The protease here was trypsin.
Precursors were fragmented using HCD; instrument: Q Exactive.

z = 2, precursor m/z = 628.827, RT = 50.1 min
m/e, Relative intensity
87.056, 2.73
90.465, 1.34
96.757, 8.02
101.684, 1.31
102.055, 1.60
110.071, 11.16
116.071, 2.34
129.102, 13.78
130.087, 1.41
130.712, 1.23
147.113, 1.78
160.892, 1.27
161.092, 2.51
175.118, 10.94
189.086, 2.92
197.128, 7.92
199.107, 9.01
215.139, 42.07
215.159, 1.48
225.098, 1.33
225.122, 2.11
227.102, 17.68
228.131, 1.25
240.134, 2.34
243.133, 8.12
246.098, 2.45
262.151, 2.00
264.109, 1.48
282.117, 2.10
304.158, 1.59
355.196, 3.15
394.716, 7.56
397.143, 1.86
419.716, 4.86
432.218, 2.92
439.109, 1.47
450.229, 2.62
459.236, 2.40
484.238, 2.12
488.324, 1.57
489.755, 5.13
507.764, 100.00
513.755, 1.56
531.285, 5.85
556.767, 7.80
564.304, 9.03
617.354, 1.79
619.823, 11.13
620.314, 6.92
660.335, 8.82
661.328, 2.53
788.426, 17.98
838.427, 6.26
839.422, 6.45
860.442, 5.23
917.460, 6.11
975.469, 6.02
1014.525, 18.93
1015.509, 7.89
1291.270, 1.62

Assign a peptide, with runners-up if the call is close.
ELPEKEVQER (confidence 99%)

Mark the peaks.
175.118 → y1
304.158 → y2
432.218 → y3
531.285 → y4
660.335 → y5
788.426 → y6
394.716 → y6(2+)
917.460 → y7
459.236 → y7(2+)
1014.525 → y8
507.764 → y8(2+)
564.304 → y9(2+)
243.133 → b2
450.229 → y7-H2O(2+)
225.122 → b2-H2O
102.055 → a1
215.139 → a2
619.823 → p-H2O(2+)
620.314 → p-NH3(2+)
199.107 → int PE-CO
227.102 → int PE
228.131 → int VQ
355.196 → int PEK
484.238 → int PEKE

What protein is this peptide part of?
Reticulocalbin-3 (TRIADDRAFT_37183, B3RNM3, Trichoplax adhaerens), residues 72 to 81.

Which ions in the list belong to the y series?
y1, y2, y3, y4, y5, y6, y7, y8 and y9.

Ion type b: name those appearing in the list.
b2.

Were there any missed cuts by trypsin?
It contains 1, located after K5.